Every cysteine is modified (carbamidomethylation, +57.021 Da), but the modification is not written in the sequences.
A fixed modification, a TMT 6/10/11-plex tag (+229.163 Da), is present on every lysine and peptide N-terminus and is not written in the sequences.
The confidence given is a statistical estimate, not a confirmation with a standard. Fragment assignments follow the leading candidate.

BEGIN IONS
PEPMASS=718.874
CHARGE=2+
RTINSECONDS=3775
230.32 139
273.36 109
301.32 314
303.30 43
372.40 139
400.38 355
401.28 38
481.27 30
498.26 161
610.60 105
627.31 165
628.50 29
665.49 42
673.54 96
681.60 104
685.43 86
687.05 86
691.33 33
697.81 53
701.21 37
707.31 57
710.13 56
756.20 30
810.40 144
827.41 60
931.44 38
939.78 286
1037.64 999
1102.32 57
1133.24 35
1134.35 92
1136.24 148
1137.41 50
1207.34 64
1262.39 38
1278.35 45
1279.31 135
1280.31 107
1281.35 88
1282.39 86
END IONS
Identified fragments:
498.26	y3
627.31	y4
756.20	y5
827.41	y6
1037.64	y8
301.32	b1
400.38	b2
610.60	b4
681.60	b5
939.78	b7
481.27	y3-17
273.36	a1
372.40	a2
810.40	b6 or y6-17
710.13	precursor-18^2
401.28	b2 M+1
628.50	y4 M+1
Proposed peptide: AVPLAEEYCR
Est. probability: 99%
Chemical formula: C60[13C]4H102N15[15N]O19S; Calculated mass: 1435.7332 Da; Bond coverage: 6 of 9; Protein match: Inactive ADP-ribosyltransferase ARH2 (ADPRHL1, Q8NDY3); Location: 199-208; Observed mass: 1435.733 Da

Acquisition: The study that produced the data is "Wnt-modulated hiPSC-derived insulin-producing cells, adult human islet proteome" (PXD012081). Origin (species): Homo sapiens. Sample conditions: run type: fraction series; material: hiPSC-derived pancreatic endocrine cells and adult pancreatic islets (mixed in TMT pool); extract: basic pH reversed-phase peptide fraction. Proteolysis was carried out with trypsin. MS instrument: Orbitrap Fusion | fragmentation: CID. Low-resolution MS/MS; allow 0.5 m/z on fragment masses.